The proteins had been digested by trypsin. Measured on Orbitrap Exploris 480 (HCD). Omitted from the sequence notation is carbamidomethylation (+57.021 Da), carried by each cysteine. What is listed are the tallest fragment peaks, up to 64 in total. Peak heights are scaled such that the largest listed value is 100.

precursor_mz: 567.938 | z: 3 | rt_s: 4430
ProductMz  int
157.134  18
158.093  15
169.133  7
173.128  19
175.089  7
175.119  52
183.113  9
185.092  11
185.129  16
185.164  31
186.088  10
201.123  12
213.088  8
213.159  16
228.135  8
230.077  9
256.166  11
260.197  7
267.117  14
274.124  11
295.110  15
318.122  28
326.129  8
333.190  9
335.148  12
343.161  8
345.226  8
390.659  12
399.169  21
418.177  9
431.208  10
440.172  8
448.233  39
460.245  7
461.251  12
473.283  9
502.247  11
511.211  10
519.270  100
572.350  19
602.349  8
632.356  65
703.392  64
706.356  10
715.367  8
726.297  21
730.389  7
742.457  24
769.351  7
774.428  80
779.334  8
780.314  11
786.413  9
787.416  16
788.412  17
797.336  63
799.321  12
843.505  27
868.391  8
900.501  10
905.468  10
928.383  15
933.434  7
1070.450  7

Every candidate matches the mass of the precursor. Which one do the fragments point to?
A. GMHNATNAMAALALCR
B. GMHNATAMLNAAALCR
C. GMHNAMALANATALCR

Answer: A
Count the b and y ions that match: 16 for A, 7 for B and 7 for C.

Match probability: 99%
Labelled peaks: AL-CO internal (157.13) | y1-NH3+ (158.09) | y1+ (175.12) | AL internal (185.13) | NA internal (186.09) | AAL internal (256.17) | y2-NH3+ (318.12) | b3+ (326.13) | y2+ (335.15) | b8-NH3++ (390.66) | b8++ (399.17) | TNAM internal (418.18) | y3-NH3+ (431.21) | b4+ (440.17) | y3+ (448.23) | y4-NH3+ (502.25) | b5+ (511.21) | y4+ (519.27) | y5+ (632.36) | y6+ (703.39) | b7+ (726.30) | y7+ (774.43) | b8-NH3+ (780.31) | b8+ (797.34) | y8+ (905.47) | b9+ (928.38) | b11+ (1070.45)